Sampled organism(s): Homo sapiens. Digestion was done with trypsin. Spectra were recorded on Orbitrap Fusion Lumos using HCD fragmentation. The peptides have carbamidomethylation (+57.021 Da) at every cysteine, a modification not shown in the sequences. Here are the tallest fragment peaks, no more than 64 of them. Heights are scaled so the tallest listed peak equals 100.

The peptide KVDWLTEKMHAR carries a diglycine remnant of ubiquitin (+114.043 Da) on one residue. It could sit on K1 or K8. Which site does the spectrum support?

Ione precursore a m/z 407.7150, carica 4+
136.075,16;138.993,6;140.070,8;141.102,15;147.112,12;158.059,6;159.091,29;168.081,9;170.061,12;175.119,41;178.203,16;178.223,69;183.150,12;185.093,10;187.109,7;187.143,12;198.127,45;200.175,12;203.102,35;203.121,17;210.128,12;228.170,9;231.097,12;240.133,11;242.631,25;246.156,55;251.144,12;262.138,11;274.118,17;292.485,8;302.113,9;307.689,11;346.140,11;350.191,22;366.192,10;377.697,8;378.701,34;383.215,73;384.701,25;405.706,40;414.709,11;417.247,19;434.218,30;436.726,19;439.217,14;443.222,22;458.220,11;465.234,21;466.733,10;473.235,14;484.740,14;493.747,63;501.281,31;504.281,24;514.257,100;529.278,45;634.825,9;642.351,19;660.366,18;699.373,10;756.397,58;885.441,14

ion(s): y6++ at 443.222, b4 at 529.278 and y6 at 885.441 | fits: K8 | does not fit: K1. KVDWLTEK[GG]MHAR, with K8 as the site.

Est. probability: 0.99
What each peak is: {"imm W": 159.09, "y1": 175.12, "a2": 200.18, "int TE-CO": 203.10, "b2": 228.17, "int TE": 231.10, "y2": 246.16, "int DW-CO": 274.12, "int DW": 302.11, "y3-NH3": 366.19, "y5++": 378.70, "y3": 383.22, "y6-H2O++": 434.22, "b7++": 436.73, "y6++": 443.22, "int TEK[GG]": 473.24, "y7-H2O++": 484.74, "y7++": 493.75, "a4": 501.28, "y4": 514.26, "b4": 529.28, "y9-NH3++": 634.83, "b5": 642.35, "y5": 756.40, "y6": 885.44}